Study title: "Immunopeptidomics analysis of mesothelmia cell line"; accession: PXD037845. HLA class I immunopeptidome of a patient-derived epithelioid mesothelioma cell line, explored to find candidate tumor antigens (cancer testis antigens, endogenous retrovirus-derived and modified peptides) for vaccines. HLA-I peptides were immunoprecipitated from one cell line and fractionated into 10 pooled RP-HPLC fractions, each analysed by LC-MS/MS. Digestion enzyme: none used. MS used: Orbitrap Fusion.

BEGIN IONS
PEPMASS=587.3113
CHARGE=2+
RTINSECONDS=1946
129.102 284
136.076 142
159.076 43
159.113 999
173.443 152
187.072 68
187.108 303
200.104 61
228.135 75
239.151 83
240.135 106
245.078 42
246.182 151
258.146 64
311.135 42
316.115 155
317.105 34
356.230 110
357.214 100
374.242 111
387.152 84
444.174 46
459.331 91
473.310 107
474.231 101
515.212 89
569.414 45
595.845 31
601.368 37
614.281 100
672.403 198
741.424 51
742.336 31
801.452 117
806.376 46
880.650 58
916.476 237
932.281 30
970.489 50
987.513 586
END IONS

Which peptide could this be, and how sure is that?
SVADEAQVQKV
Estimated confidence: 99%

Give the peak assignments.
a2 (159.113), y9 (987.513), b2 (187.108), y8 (916.476), y6 (672.403), internal ADE (316.115), y2 (246.182), y7 (801.452), y3 (374.242), y3-H2O (356.230), y4 (473.310), b3-H2O (240.135), y3-NH3 (357.214), internal ADEA (387.152), internal QV (228.135), internal AD (187.072), b3 (258.146), internal AQ (200.104), y9-NH3 (970.489), internal DEAQ (444.174), internal AD-CO (159.076), internal DE (245.078), y5 (601.368)

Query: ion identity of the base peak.
Peak at m/z 159.113, assigned a2: the first 2 residues (SV), charge 1+, minus CO.